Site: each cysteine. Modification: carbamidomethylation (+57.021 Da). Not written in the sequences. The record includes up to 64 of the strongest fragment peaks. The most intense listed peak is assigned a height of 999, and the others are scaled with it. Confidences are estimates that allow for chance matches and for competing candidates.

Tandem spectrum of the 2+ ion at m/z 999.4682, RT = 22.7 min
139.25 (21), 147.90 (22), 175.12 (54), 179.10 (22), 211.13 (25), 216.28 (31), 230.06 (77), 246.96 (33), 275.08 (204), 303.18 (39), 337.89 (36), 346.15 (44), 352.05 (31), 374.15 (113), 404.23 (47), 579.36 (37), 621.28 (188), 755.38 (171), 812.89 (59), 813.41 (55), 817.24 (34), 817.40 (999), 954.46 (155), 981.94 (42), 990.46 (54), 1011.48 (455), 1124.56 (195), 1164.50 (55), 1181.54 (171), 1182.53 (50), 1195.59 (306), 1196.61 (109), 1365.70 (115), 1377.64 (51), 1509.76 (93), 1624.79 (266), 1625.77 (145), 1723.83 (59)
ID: CNVN[Deamidated]GSGIALGHPVGCTGAR
Estimated confidence: 0.99
Molecular formula: C80H132N28O28S2; Monoisotopic mass: 1996.9207 Da; Explained intensity: 83%; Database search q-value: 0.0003; From protein: Acetyl-CoA acetyltransferase (HMP0721_1667, E6MHW2); Protein positions: 343-362; Protein's organism: Pseudoramibacter alactolyticus; Order not shown by the fragments: C1-N2, G5-S6, G7-I8, P13-V14, G15-C16, G18-A19
Fragment assignments: 175.12 = y1, 275.08 = b2, 303.18 = y3, 346.15 = a3, 374.15 = b3, 404.23 = y4, 621.28 = y6, 755.38 = y16²⁺, 812.89 = y17²⁺, 817.40 = y8, 954.46 = y9, 990.46 = p-H2O²⁺, 1011.48 = y10, 1124.56 = y11, 1164.50 = b12-NH3, 1181.54 = b12, 1195.59 = y12, 1365.70 = y14, 1377.64 = b14, 1509.76 = y16, 1624.79 = y17, 1723.83 = y18

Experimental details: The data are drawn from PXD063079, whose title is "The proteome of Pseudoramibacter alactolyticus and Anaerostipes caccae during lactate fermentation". The study covers Anaerostipes caccae and Pseudoramibacter alactolyticus. The sample: material: cells; time: mid-exponential phase. Proteolysis: trypsin. Precursors were fragmented using HCD; instrument: Q Exactive.